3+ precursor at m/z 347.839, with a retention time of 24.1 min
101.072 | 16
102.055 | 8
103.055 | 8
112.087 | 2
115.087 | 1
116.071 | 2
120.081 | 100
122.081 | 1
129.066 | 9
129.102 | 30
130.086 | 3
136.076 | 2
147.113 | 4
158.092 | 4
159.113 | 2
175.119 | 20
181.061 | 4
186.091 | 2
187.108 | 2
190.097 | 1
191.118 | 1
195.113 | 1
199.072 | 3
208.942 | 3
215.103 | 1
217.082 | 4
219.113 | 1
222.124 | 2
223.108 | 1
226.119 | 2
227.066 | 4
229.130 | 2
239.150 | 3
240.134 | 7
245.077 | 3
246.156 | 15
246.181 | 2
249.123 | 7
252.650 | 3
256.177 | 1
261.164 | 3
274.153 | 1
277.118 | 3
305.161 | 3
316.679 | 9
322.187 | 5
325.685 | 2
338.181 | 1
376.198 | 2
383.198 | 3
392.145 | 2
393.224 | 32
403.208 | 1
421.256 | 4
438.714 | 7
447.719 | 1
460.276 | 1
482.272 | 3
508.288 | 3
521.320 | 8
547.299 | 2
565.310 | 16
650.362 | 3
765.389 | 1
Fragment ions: 175.119 is y1+, 246.156 is y2+, 393.224 is y3+, 521.320 is y4+, 261.164 is y4++, 650.362 is y5+, 325.685 is y5++, 765.389 is y6+, 383.198 is y6++, 447.719 is y7++, 277.118 is b2+, 392.145 is b3+, 158.092 is y1-NH3+, 229.130 is y2-NH3+, 376.198 is y3-NH3+, 252.650 is y4-NH3++, 316.679 is y5-H2O++, 438.714 is y7-H2O++, 249.123 is a2+, 191.118 is int(FA-CO), 217.082 is int(ED-CO), 219.113 is int(FA), 227.066 is int(ED-H2O), 245.077 is int(ED), 102.055 is imm. E, 112.087 is imm. R-NH3, 120.081 is imm. F
Interpretation: FEDEKFAR
ID confidence: secure, 99%
Molecular formula: C47H68N12O15; Theoretical neutral mass: 1040.4927 Da; Intensity explained: 62%; Bond coverage: 7 of 7

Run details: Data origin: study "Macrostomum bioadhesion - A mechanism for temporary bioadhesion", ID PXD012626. The sample is from Macrostomum lignano. Recorded for this sample: strain: DV1. Enzyme: trypsin. Precursors were fragmented using HCD; instrument: Q Exactive.